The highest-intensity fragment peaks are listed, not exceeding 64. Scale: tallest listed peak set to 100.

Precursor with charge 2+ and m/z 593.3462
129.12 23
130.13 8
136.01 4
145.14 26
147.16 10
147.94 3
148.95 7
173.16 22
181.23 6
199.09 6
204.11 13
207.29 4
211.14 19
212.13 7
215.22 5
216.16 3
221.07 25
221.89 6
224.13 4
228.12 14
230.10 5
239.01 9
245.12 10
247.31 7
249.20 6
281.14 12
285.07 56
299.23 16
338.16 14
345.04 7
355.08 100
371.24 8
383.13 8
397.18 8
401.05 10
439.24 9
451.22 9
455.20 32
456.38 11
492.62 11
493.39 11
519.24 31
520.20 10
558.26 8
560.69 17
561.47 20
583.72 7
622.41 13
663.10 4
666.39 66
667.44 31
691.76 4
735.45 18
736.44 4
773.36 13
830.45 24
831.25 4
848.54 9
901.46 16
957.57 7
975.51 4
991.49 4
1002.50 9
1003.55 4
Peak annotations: 371.24 [y3 +PVR] | 622.41 [y5 +NH] | 735.45 [y6 +I] | 848.54 [y7 +L] | 338.16 [b3 +SLH] | 451.22 [b4 +L] | 173.16 [a2] | 736.44 [y6 isotope]
Best hit: SLHLINHPVR (confidence 90%)
PTMs: none
Monoisotopic mass: 1184.6778 Da
Explained intensity: 11%

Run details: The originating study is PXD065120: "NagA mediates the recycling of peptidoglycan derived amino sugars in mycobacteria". The biological material was derived from Mycolicibacterium smegmatis. Recorded for this sample: material: whole cells; medium: Middlebrook 7H9; time: mid-exponential phase (OD600 0.8); genotype: nagA deletion mutant. Proteolysis was carried out with trypsin. Analysis was carried out on Orbitrap Fusion. Fragment masses are of low resolution, good to about 0.5 m/z.